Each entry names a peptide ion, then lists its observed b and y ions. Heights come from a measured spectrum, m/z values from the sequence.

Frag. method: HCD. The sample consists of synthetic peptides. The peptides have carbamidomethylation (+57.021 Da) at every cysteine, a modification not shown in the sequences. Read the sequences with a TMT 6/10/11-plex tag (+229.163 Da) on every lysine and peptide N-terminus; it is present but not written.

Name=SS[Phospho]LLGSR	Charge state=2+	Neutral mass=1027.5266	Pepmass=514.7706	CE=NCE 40
175.119; 999 (y1+)
262.151; 120 (y2+)
317.202; 170 (b1+)
319.172; 220 (y3+)
432.257; 150 (y4+)
484.201; 70 (b2+)
545.341; 250 (y5+)
597.285; 50 (b3+)
710.369; 80 (b4+)
767.390; 40 (b5+)

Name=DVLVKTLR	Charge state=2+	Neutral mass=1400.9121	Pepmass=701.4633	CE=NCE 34
175.119; 500 (y1+)
288.203; 70 (y2+)
345.197; 519 (b1+)
389.251; 70 (y3+)
444.266; 270 (b2+)
479.834; 40 (y6++)
507.342; 90 (b5++)
529.368; 999 (y7++)
557.350; 200 (b3+)
557.865; 150 (b6++)
614.407; 210 (b7++)
656.418; 150 (b4+)
746.509; 90 (y4+)
845.577; 100 (y5+)
958.661; 160 (y6+)
1013.676; 90 (b5+)
1057.729; 280 (y7+)
1114.724; 40 (b6+)

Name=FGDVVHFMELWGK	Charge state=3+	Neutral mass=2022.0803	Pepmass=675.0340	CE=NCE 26
376.276; 80 (y1+)
433.297; 649 (y2+)
442.745; 519 (b6++)
516.279; 470 (b7++)
549.287; 70 (b3+)
570.310; 10 (y7++)
581.799; 240 (b8++)
619.377; 759 (y3+)
638.839; 100 (y8++)
646.321; 999 (b9++)
648.355; 40 (b4+)
702.863; 839 (b10++)
732.461; 280 (y4+)
737.908; 40 (y10++)
747.424; 250 (b5+)
795.902; 200 (b11++)
824.413; 70 (b12++)
861.503; 220 (y5+)
884.483; 80 (b6+)
992.544; 200 (y6+)
1031.551; 10 (b7+)
1139.612; 110 (y7+)

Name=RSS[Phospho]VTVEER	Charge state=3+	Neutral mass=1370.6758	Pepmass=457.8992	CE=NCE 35
175.119; 999 (y1+)
193.639; 150 (b1++)
237.155; 110 (b2++)
266.640; 80 (y4++)
304.162; 899 (y2+)
320.654; 80 (b3++)
433.204; 450 (y3+)
532.273; 370 (y4+)
534.768; 80 (b7++)
633.320; 460 (y5+)
732.389; 240 (y6+)

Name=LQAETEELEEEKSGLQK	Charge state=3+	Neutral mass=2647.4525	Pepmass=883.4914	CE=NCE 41
343.254; 979 (b1+)
376.276; 629 (y1+)
471.313; 999 (b2+)
504.334; 390 (y2+)
542.350; 420 (b3+)
559.869; 340 (y6++)
617.418; 160 (y3+)
624.390; 260 (y7++)
671.393; 609 (b4+)
674.440; 420 (y4+)
688.911; 190 (y8++)
753.432; 90 (y9++)
761.472; 669 (y5+)
772.440; 260 (b5+)
809.974; 180 (y10++)
874.496; 90 (y11++)
901.483; 400 (b6+)
939.017; 30 (y12++)
944.501; 140 (b12++)
988.017; 80 (b13++)
989.541; 110 (y13++)
1016.528; 130 (b14++)
1030.525; 569 (b7+)
1054.062; 30 (y14++)
1073.070; 80 (b15++)
1089.581; 130 (y15++)
1118.730; 130 (y6+)
1137.099; 100 (b16++)
1143.609; 200 (b8+)
1153.610; 110 (y16++)
1272.652; 240 (b9+)
1376.815; 100 (y8+)
1401.695; 150 (b10+)
1505.858; 60 (y9+)
1530.737; 150 (b11+)
1618.942; 40 (y10+)

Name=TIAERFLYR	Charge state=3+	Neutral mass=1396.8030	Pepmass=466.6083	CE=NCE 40
175.119; 999 (y1+)
331.218; 599 (b1+)
338.182; 320 (y2+)
377.722; 210 (y5++)
400.745; 549 (b5++)
442.243; 30 (y6++)
444.302; 679 (b2+)
451.266; 350 (y3+)
474.279; 190 (b6++)
477.761; 80 (y7++)
515.339; 529 (b3+)
530.821; 130 (b7++)
534.303; 90 (y8++)
598.335; 559 (y4+)
612.353; 80 (b8++)
644.382; 230 (b4+)
954.516; 20 (y7+)
1067.600; 30 (y8+)

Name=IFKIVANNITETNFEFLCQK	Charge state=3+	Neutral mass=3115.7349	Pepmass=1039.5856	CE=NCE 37
332.686; 20 (y3++)
343.254; 170 (b1+)
376.276; 310 (y1+)
424.294; 130 (b3++)
480.836; 190 (b4++)
490.323; 70 (b2+)
504.334; 200 (y2+)
530.370; 300 (b5++)
565.889; 180 (b6++)
622.910; 440 (b7++)
664.365; 460 (y3+)
679.932; 999 (b8++)
736.474; 340 (b9++)
777.449; 280 (y4+)
786.997; 200 (b10++)
847.581; 110 (b3+)
851.519; 140 (b11++)
902.043; 90 (b12++)
924.517; 250 (y5+)
959.064; 60 (b13++)
960.665; 100 (b4+)
1032.598; 30 (b14++)
1053.560; 130 (y6+)
1059.733; 110 (b5+)
1097.120; 30 (b15++)
1130.770; 60 (b6+)
1200.628; 70 (y7+)
1244.813; 40 (b7+)
1314.671; 60 (y8+)
1358.856; 60 (b8+)
1415.719; 50 (y9+)
1645.809; 30 (y11+)